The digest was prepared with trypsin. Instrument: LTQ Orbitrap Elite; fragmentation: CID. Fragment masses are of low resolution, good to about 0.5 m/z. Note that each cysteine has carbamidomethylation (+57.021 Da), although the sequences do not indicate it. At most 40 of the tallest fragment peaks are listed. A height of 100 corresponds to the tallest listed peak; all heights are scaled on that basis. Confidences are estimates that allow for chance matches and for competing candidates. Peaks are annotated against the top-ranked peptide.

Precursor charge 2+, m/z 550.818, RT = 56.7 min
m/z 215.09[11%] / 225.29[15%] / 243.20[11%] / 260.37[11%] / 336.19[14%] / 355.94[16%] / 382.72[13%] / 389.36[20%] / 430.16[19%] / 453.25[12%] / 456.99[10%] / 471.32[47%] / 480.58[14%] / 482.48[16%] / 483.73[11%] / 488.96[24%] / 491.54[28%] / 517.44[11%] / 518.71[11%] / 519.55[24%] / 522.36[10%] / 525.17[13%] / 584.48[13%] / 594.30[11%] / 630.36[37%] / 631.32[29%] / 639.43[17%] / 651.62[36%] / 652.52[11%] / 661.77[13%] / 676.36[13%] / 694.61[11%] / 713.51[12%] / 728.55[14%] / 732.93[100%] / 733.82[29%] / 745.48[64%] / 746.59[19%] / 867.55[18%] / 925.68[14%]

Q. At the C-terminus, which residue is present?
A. Lysine (K)

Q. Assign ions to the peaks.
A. 215.09 = a2, 225.29 = b2-H2O, 243.20 = b2, 389.36 = y3, 453.25 = b4-H2O, 471.32 = b4, 480.58 = y8++, 517.44 = y4, 584.48 = b5, 630.36 = y5, 728.55 = y6-NH3, 745.48 = y6, 746.59 = y6 M+1

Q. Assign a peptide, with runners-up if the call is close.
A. [+27.9949]-LTLDIQNKK
Chance of being right: 0.90